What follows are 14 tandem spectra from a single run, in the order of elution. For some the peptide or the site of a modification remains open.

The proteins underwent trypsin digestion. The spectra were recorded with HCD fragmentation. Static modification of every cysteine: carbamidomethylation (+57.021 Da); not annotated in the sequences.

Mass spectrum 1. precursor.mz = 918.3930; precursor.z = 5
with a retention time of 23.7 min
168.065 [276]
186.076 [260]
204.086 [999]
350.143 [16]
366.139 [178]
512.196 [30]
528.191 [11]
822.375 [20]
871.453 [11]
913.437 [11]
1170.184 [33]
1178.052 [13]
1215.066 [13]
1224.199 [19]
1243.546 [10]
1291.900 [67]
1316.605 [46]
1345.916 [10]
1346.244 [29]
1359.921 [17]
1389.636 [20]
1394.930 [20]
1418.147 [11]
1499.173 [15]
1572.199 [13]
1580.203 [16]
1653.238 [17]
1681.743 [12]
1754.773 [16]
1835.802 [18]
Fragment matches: -
Matches: no confident match

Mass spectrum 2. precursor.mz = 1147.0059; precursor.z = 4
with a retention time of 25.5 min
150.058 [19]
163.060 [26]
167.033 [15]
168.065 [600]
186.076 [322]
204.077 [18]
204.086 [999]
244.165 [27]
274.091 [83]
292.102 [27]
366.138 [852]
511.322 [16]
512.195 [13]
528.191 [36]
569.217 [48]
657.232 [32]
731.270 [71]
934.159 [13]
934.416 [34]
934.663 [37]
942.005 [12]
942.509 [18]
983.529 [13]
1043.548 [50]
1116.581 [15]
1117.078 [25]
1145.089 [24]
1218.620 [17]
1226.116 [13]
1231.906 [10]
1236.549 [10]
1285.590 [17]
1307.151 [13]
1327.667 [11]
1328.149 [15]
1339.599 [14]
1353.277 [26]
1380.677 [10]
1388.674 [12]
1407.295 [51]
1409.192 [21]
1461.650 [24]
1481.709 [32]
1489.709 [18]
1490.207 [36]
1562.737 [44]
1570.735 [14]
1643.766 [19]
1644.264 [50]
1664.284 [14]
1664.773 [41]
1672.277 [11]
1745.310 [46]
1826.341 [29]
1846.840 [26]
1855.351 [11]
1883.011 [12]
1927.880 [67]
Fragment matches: -
Matches: no confident match

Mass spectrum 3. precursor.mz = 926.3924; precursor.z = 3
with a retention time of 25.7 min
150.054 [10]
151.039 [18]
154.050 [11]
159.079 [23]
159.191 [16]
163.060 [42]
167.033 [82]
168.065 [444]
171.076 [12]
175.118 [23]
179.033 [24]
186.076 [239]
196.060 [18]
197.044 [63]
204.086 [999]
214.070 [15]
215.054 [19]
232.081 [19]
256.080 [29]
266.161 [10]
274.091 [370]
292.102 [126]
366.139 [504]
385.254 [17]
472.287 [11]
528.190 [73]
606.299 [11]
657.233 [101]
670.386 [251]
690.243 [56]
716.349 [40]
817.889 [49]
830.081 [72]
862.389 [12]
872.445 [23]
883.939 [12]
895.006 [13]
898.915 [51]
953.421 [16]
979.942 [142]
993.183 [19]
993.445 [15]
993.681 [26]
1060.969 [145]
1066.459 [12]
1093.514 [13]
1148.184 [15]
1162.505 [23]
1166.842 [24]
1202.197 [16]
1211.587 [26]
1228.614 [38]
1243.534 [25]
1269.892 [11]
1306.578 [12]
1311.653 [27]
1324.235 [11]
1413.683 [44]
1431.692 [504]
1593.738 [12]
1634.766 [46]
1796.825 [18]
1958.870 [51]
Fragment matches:
m/z 175.118: y1 +R
m/z 385.254: y3 +PL
m/z 472.287: y4 +S
m/z 670.386: y6 +PT
m/z 872.445: y8 +SD
m/z 168.065: ox HexNAc-2H2O
m/z 186.076: ox HexNAc-H2O
m/z 204.086: ox HexNAc
m/z 274.091: ox NeuAc-H2O
m/z 292.102: ox NeuAc
m/z 366.139: ox HexHexNAc
m/z 528.190: ox Hex2HexNAc
m/z 657.233: ox HexHexNAcNeuAc
m/z 716.349: Y1++
m/z 817.889: Y2++
m/z 898.915: Y3++
m/z 979.942: Y4++
m/z 1060.969: Y5++
m/z 1228.614: Y0
m/z 1431.692: Y1
m/z 1634.766: Y2
m/z 1796.825: Y3
m/z 1958.870: Y4
Matches: {"EN[+1548.5448]ISDPTSPLR": 0.90}
Mass error: +0.4 ppm | Share of listed intensity explained: 82%

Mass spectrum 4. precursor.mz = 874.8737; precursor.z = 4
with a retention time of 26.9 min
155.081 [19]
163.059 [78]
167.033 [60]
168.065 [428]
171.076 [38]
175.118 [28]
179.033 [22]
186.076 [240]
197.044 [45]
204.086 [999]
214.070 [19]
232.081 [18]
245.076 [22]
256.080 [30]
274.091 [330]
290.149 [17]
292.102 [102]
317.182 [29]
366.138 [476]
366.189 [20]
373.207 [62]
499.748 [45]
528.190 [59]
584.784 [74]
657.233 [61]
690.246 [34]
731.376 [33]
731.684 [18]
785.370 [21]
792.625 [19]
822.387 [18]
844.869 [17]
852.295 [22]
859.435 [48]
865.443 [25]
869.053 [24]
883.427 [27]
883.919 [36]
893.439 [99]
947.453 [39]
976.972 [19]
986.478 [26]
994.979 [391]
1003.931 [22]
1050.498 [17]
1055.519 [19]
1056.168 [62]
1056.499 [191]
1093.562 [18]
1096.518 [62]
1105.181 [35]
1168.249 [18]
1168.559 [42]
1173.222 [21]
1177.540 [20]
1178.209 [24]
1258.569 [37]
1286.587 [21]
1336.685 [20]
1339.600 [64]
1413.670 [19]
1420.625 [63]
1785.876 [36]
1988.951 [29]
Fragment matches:
m/z 373.207: y3 +PEK
m/z 865.443: y7
m/z 1093.562: y9 +EV
m/z 1336.685: y12 +GSV
m/z 1413.670: b13
m/z 168.065: ox HexNAc-2H2O
m/z 186.076: ox HexNAc-H2O
m/z 204.086: ox HexNAc
m/z 274.091: ox NeuAc-H2O
m/z 292.102: ox NeuAc
m/z 366.138: ox HexHexNAc
m/z 528.190: ox Hex2HexNAc
m/z 657.233: ox HexHexNAcNeuAc
m/z 785.370: Y3+++
m/z 893.439: Y0++
m/z 994.979: Y1++
m/z 1096.518: Y2++
m/z 1177.540: Y3++
m/z 1258.569: Y4++
m/z 1339.600: Y5++
m/z 1785.876: Y0
m/z 1988.951: Y1
Matches: {"N[+1710.5977]STFGSVEVHNLQPEK": 0.90}
Mass error: -0.4 ppm | Share of listed intensity explained: 71%

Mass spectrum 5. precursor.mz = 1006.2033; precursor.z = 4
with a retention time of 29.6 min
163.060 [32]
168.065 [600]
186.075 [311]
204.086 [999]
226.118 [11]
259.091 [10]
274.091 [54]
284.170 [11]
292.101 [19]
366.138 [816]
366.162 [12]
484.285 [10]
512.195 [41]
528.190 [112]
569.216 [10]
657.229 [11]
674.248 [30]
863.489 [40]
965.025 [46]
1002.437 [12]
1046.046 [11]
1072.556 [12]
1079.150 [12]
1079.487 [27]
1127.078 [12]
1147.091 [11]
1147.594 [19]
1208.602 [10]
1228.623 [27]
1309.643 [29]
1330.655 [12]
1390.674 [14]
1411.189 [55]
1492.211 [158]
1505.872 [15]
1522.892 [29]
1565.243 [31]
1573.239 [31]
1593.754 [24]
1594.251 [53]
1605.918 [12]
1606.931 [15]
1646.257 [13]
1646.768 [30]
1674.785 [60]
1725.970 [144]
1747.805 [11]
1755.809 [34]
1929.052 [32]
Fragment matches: -
Matches: no peptide assigned

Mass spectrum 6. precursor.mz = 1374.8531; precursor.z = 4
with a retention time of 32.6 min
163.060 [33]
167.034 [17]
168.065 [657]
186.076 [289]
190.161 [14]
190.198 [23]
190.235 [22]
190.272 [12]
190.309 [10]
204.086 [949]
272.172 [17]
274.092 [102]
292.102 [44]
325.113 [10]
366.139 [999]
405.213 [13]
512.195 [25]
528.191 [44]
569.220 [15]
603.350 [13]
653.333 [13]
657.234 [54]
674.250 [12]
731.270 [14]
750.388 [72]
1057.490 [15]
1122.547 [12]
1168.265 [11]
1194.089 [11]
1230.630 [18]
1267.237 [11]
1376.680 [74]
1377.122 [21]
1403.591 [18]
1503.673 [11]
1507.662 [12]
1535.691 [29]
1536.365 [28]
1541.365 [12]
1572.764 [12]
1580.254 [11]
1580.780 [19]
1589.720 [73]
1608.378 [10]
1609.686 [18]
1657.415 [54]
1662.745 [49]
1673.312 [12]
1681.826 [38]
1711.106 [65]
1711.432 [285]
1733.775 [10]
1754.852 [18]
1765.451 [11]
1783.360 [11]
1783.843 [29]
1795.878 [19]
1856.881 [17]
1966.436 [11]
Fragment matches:
m/z 653.333: y6
m/z 750.388: y7 +P
m/z 1057.490: y9 +FC
m/z 1403.591: y13
m/z 405.213: b3 +YIQ
m/z 603.350: b5 +VV
m/z 1783.843: y17-H2O
m/z 168.065: ox HexNAc-2H2O
m/z 186.076: ox HexNAc-H2O
m/z 204.086: ox HexNAc
m/z 366.139: ox HexHexNAc
m/z 512.195: ox HexHexNAcFuc
m/z 528.191: ox Hex2HexNAc
m/z 1580.254: Y0++
m/z 1681.826: Y1++
m/z 1754.852: Y1+Fuc++
m/z 1783.360: Y2++
Matches: {"YIQVVYLHNNNISVVGSSDFCPPGHNTK plus an N-glycan near 2337 Da; its composition is open": 0.90}

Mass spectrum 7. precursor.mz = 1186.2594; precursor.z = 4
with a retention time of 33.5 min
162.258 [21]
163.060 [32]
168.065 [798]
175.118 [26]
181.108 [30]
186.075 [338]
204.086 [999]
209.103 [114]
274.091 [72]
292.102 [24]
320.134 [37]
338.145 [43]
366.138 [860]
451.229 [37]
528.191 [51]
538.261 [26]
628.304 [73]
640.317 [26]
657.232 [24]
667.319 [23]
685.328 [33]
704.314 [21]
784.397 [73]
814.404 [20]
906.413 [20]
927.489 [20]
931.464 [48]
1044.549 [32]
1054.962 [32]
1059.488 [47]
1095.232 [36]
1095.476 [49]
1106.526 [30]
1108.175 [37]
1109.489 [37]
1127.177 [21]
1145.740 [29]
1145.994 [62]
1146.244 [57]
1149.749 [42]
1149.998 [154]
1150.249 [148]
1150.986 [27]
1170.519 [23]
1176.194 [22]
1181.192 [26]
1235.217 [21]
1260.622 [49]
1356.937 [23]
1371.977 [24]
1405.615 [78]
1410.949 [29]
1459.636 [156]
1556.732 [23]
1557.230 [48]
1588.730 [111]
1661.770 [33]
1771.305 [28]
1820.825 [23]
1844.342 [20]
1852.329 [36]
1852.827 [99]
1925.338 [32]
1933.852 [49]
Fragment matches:
m/z 175.118: y1 +R
m/z 704.314: y6
m/z 1170.519: y10
m/z 209.103: b2 +HA
m/z 338.145: b3 +E
m/z 451.229: b4 +L
m/z 538.261: b5 +S
m/z 685.328: b6 +F
m/z 784.397: b7 +V
m/z 931.464: b8 +F
m/z 1044.549: b9 +L
m/z 1260.622: b11 +TD
m/z 640.317: y6-CH4SO
m/z 906.413: y8-CH4SO
m/z 1106.526: y10-CH4SO
m/z 320.134: b3-H2O
m/z 667.319: b6-H2O
m/z 181.108: a2
m/z 168.065: ox HexNAc-2H2O
m/z 186.075: ox HexNAc-H2O
m/z 204.086: ox HexNAc
m/z 366.138: ox HexHexNAc
m/z 528.191: ox Hex2HexNAc
m/z 1059.488: Y1+++
m/z 1108.175: Y1+Fuc+++
m/z 1127.177: Y2+++
m/z 1181.192: Y3+++
m/z 1235.217: Y4+++
m/z 1588.730: Y1++
m/z 1661.770: Y1+Fuc++
m/z 1771.305: Y3++
m/z 1852.329: Y4++
m/z 1852.827: Y4++ 13C
Matches: {"HAELSFVFLTDGVTGNDSLHESAHSM[+15.9949]R with an N-glycan of about 1769 Da, composition not settled": 0.90}

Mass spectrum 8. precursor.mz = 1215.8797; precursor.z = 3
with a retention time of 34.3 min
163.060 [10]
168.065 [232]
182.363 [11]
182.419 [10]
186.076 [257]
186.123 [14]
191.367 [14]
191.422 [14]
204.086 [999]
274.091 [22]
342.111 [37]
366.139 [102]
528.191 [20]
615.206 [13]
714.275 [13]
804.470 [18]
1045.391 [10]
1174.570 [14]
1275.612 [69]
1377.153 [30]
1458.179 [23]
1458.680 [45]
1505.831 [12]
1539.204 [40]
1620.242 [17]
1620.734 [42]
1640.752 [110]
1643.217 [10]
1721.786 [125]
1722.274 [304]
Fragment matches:
m/z 342.111: y2 +CY
m/z 615.206: y5 +DGT
m/z 714.275: y6 +V
m/z 1045.391: y9 +MAE
m/z 804.470: b8
m/z 168.065: ox HexNAc-2H2O
m/z 186.076: ox HexNAc-H2O
m/z 204.086: ox HexNAc
m/z 366.139: ox HexHexNAc
m/z 528.191: ox Hex2HexNAc
m/z 1275.612: Y1++
m/z 1377.153: Y2++
m/z 1458.179: Y3++
m/z 1539.204: Y4++
m/z 1620.242: Y5++
m/z 186.123: int. GK
m/z 1458.680: Y3++ 13C
m/z 1620.734: Y5++ 13C
Matches: {"LAGKPTHVN[+1298.4760]VSVVMAEVDGTCY": 0.90}
Mass error: +1.8 ppm | Share of listed intensity explained: 75%

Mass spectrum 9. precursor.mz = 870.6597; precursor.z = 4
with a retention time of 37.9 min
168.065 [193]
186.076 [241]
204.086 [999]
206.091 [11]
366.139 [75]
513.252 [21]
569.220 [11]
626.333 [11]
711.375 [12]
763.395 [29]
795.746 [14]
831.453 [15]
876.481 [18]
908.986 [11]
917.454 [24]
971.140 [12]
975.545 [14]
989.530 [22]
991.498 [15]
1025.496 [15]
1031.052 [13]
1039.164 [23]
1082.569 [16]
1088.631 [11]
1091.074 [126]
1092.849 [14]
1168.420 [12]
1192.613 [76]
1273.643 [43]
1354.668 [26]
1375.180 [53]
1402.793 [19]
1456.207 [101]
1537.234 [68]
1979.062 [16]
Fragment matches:
m/z 513.252: y4
m/z 626.333: y5 +L
m/z 763.395: y6 +H
m/z 876.481: y7 +L
m/z 975.545: y8 +V
m/z 1088.631: y9 +L
m/z 1402.793: y12 +SNL
m/z 168.065: ox HexNAc-2H2O
m/z 186.076: ox HexNAc-H2O
m/z 204.086: ox HexNAc
m/z 366.139: ox HexHexNAc
m/z 989.530: Y0++
m/z 1091.074: Y1++
m/z 1192.613: Y2++
m/z 1273.643: Y3++
m/z 1354.668: Y4++
Matches: {"NSFN[+1501.5553]ISNLLVLHLSHNR": 0.90}
Mass error: -0.0 ppm | Share of listed intensity explained: 81%

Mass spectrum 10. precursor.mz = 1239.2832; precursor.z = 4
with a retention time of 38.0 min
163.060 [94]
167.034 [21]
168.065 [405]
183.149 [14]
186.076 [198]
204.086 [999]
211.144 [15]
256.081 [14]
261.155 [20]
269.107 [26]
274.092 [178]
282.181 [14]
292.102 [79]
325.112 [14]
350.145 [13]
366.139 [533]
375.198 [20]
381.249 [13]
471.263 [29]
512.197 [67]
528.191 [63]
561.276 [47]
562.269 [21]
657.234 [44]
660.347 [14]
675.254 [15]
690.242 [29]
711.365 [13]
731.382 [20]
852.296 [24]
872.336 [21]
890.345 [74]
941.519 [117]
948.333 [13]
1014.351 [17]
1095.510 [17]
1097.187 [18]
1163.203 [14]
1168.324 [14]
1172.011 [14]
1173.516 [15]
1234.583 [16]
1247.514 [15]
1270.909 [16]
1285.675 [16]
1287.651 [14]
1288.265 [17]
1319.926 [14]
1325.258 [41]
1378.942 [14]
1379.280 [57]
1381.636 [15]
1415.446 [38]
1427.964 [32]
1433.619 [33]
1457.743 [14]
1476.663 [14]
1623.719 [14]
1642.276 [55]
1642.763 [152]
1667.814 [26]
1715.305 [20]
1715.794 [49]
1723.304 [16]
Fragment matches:
m/z 261.155: y3 +GGK
m/z 375.198: y4 +N
m/z 561.276: y5 +W
m/z 660.347: y6 +V
m/z 731.382: y7 +A
m/z 941.519: y9 +PI
m/z 471.263: y9++
m/z 1285.675: y12 +MNV
m/z 1457.743: y14 +TA
m/z 269.107: b2 +MH
m/z 675.254: b5 +YDQ
m/z 890.345: b7 +SQ
m/z 1247.514: b10 +PPY
m/z 872.336: b7-H2O
m/z 168.065: ox HexNAc-2H2O
m/z 186.076: ox HexNAc-H2O
m/z 204.086: ox HexNAc
m/z 366.139: ox HexHexNAc
m/z 512.197: ox HexHexNAcFuc
m/z 528.191: ox Hex2HexNAc
m/z 1270.909: Y4+++
m/z 1715.305: Y1+Fuc++
m/z 183.149: int. PI-CO
m/z 211.144: int. PI
m/z 282.181: int. PIA
m/z 381.249: int. VPIA
m/z 1715.794: Y1+Fuc++ 13C
Matches: {"MHYDQSQPPYYNVTAMNVPIAVWNGGK carrying about 1874 Da of N-glycan of unsettled composition": 0.90}

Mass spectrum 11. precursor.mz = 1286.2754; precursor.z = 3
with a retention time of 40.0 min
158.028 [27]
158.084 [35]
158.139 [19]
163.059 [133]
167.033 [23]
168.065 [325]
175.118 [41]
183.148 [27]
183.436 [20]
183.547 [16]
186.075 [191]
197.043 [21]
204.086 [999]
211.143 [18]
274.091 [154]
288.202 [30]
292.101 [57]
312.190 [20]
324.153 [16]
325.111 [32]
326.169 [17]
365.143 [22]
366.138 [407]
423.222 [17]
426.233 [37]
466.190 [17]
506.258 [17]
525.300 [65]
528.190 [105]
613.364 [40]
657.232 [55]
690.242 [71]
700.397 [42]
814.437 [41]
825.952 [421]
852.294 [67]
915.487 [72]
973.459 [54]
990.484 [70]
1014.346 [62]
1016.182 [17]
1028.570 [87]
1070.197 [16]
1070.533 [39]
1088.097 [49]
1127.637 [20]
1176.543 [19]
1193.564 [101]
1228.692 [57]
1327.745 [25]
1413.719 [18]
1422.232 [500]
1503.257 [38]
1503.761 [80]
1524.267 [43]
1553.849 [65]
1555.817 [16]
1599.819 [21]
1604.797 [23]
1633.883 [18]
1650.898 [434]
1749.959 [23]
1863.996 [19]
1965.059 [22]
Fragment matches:
m/z 175.118: y1 +R
m/z 288.202: y2 +L
m/z 613.364: y5 +PVE
m/z 700.397: y6 +S
m/z 814.437: y7 +N
m/z 915.487: y8 +T
m/z 1028.570: y9 +L
m/z 1127.637: y10 +V
m/z 1228.692: y11 +T
m/z 1327.745: y12 +V
m/z 1553.849: y14 +PE
m/z 1650.898: y15 +P
m/z 825.952: y15++
m/z 1749.959: y16 +V
m/z 1863.996: y17 +N
m/z 1965.059: y18 +T
m/z 1088.097: y20++ +PI
m/z 365.143: b3 +SNY
m/z 466.190: b4 +T
m/z 990.484: b9
m/z 1633.883: y15-NH3
m/z 973.459: b9-NH3
m/z 168.065: ox HexNAc-2H2O
m/z 186.075: ox HexNAc-H2O
m/z 204.086: ox HexNAc
m/z 366.138: ox HexHexNAc
m/z 528.190: ox Hex2HexNAc
m/z 1016.182: Y2+++
m/z 1070.197: Y3+++
m/z 1422.232: Y1++
m/z 1604.797: Y3++
m/z 183.148: int. PI-CO
m/z 211.143: int. PI
m/z 312.190: int. TPI
m/z 324.153: int. PPE
m/z 326.169: int. PEV
m/z 423.222: int. VPPE
m/z 426.233: int. PITN
m/z 525.300: int. PITNV
m/z 1070.533: Y3+++ 13C
Matches: {"SNYTPITNVPPEVTVLTNSPVELR carrying about 1216 Da of N-glycan of unsettled composition": 0.90}

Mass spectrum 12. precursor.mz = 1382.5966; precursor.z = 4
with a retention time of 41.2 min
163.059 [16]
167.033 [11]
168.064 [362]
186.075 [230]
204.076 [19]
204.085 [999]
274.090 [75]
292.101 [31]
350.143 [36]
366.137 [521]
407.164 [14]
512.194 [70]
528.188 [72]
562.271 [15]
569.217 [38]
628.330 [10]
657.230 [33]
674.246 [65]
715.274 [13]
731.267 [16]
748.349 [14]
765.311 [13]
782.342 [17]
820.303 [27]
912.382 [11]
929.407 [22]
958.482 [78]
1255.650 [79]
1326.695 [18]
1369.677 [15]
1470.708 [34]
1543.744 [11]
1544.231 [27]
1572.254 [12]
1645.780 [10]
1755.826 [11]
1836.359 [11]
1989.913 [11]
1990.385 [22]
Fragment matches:
m/z 562.271: y5
m/z 748.349: y6 +W
m/z 958.482: y8 +PI
m/z 1255.650: y11 +PSI
m/z 628.330: y11++
m/z 1326.695: y12 +A
m/z 782.342: b7
m/z 929.407: b8 +F
m/z 765.311: b7-NH3
m/z 912.382: b8-NH3
m/z 168.064: ox HexNAc-2H2O
m/z 186.075: ox HexNAc-H2O
m/z 204.085: ox HexNAc
m/z 274.090: ox NeuAc-H2O
m/z 292.101: ox NeuAc
m/z 366.137: ox HexHexNAc
m/z 512.194: ox HexHexNAcFuc
m/z 528.188: ox Hex2HexNAc
m/z 657.230: ox HexHexNAcNeuAc
m/z 1470.708: Y1++
m/z 1543.744: Y1+Fuc++
m/z 1572.254: Y2++
Matches: {"NPNNDQVFPN[+2789.9993]GTLAPSIPIWGGSWR": 0.90}
Mass error: +3.1 ppm | Share of listed intensity explained: 88%

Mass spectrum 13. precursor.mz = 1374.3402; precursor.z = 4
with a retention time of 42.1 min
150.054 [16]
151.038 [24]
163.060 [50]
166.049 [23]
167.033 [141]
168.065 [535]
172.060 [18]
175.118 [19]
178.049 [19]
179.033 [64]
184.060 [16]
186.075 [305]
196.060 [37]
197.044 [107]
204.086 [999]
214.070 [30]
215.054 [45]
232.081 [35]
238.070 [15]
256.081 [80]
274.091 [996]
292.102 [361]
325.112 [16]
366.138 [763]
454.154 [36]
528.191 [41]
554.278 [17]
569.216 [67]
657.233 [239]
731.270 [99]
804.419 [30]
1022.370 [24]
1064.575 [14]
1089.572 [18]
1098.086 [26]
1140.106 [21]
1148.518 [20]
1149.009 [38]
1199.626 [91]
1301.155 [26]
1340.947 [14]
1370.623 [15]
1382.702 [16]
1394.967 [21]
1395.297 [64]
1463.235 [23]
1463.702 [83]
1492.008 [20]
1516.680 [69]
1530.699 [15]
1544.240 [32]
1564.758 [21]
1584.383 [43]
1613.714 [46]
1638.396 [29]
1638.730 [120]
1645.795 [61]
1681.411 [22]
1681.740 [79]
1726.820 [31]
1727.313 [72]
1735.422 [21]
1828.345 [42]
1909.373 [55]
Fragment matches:
m/z 175.118: y1 +R
m/z 554.278: y4 +QHN
m/z 804.419: y6 +HL
m/z 1064.575: y8 +FI
m/z 168.065: ox HexNAc-2H2O
m/z 186.075: ox HexNAc-H2O
m/z 204.086: ox HexNAc
m/z 274.091: ox NeuAc-H2O
m/z 292.102: ox NeuAc
m/z 366.138: ox HexHexNAc
m/z 528.191: ox Hex2HexNAc
m/z 657.233: ox HexHexNAcNeuAc
m/z 1098.086: Y0++
m/z 1199.626: Y1++
m/z 1301.155: Y2++
m/z 1463.235: Y4++
m/z 1544.240: Y5++
Matches: {"LGSFEGLVNLTFIHLQHNR, glycosylated (about 3298 Da of glycan, composition uncertain), taking the precursor as the M+1 isotope peak": 0.90}

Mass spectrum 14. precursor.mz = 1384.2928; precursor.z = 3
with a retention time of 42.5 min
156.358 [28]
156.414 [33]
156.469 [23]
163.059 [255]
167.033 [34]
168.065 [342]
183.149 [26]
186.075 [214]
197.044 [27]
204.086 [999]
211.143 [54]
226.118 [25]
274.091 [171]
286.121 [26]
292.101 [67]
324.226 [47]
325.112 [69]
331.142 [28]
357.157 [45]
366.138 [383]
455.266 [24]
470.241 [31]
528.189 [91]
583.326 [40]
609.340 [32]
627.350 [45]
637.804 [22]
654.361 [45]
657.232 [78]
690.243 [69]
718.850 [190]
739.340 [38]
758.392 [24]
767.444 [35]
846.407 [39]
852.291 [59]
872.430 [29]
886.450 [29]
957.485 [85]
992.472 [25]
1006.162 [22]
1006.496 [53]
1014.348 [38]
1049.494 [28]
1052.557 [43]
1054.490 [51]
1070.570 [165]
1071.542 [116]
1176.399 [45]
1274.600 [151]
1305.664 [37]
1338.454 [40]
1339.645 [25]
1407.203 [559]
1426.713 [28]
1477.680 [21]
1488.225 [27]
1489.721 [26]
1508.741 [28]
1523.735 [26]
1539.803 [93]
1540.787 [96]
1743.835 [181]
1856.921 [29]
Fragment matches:
m/z 846.407: y8
m/z 627.350: b6
m/z 758.392: b7 +M
m/z 886.450: b8 +Q
m/z 957.485: b9 +A
m/z 1070.570: b10 +L
m/z 1426.713: b14
m/z 1539.803: b15 +L
m/z 1054.490: y10-NH3
m/z 1523.735: y15-NH3
m/z 286.121: b3-H2O
m/z 609.340: b6-H2O
m/z 1052.557: b10-H2O
m/z 168.065: ox HexNAc-2H2O
m/z 186.075: ox HexNAc-H2O
m/z 204.086: ox HexNAc
m/z 366.138: ox HexHexNAc
m/z 528.189: ox Hex2HexNAc
m/z 1006.162: Y2+++
m/z 1305.664: Y0++
m/z 1407.203: Y1++
m/z 1508.741: Y2++
m/z 183.149: int. PL-CO
m/z 211.143: int. PL
m/z 226.118: int. PQ
m/z 324.226: int. PLL
m/z 331.142: int. MQA
m/z 357.157: int. PMQ
m/z 455.266: int. PLLM
m/z 470.241: int. PMGAL
m/z 583.326: int. PLLMQ
m/z 654.361: int. PLLMQA
m/z 1006.496: Y2+++ 13C
Matches: {"MATPLLMQALPMGALPQGPMQNATK, glycosylated (about 1541 Da of glycan, composition uncertain)": 0.90}